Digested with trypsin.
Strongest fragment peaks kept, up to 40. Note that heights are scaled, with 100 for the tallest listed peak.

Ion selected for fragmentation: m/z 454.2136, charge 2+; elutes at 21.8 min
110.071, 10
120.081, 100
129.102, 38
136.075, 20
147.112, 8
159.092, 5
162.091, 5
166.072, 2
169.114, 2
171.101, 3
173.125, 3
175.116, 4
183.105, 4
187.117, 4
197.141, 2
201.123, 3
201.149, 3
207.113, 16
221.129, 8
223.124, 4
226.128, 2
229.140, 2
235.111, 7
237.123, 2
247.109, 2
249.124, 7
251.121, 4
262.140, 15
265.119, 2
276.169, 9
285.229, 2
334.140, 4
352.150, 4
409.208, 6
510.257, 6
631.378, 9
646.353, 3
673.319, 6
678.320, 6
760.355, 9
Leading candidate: FSYTFKD, very strong, 98%
Modified residues: none
Theoretical neutral mass: 906.4123 Da
Matched intensity: 63%
Bonds covered: 5 of 6
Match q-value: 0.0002
Observed mass: 906.413 Da
Termini: one end was not made by the enzyme
Order not fixed by the main ion series: K6-D7
Explained peaks:
m/z 262.140: y(2)+
m/z 409.208: y(3)+
m/z 510.257: y(4)+
m/z 673.319: y(5)+
m/z 760.355: y(6)+
m/z 235.111: b(2)+
m/z 207.113: a(2)+
m/z 221.129: int TF-CO
m/z 237.123: int YT-CO
m/z 247.109: int YT-H2O
m/z 249.124: int TF
m/z 265.119: int YT
m/z 276.169: int FK
m/z 334.140: int SYT-H2O
m/z 352.150: int SYT
m/z 120.081: imm(F)
m/z 136.075: imm(Y)